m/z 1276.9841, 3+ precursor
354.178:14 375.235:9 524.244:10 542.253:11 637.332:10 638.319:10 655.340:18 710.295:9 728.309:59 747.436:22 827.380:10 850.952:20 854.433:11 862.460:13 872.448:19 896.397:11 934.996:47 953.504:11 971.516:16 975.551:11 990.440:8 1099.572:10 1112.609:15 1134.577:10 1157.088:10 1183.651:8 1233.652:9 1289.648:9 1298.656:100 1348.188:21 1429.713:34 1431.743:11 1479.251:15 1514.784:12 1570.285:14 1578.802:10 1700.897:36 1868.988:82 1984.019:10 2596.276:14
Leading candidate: NGSITSIQAVYVPADDLTDPAPATTFAHLDATTVLSR
Confidence in the match: firm
PTMs: none; Elemental formula: C168H266N44O58; Theoretical neutral mass: 3827.9218 Da; Bond coverage: 18 of 36; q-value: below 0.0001; Taxon: Paracoccus denitrificans
Matched peaks: b4-H2O 354.18 | y3 375.24 | b6-H2O 542.25 | b7-H2O 655.34 | y7 747.44 | y16²⁺ 850.95 | b9-H2O 854.43 | y8 862.46 | b9 872.45 | y18²⁺ 935.00 | b10-H2O 953.50 | b10 971.52 | y9 975.55 | y21²⁺ 1099.57 | y10 1112.61 | b11 1134.58 | y22²⁺ 1157.09 | y11 1183.65 | b12 1233.65 | y25-H2O²⁺ 1289.65 | y25²⁺ 1298.66 | y26²⁺ 1348.19 | y27²⁺ 1429.71 | y13 1431.74 | y28²⁺ 1479.25 | y29²⁺ 1514.78 | y30-NH3²⁺ 1570.29 | y30²⁺ 1578.80 | y16 1700.90 | y18 1868.99 | y19 1984.02 | y25 2596.28

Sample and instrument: Organism: Paracoccus denitrificans SD1. Sample conditions: material: cells. Peptides were produced with trypsin as the protease. The instrument in this experiment was Orbitrap Exploris 480; ions were fragmented by HCD.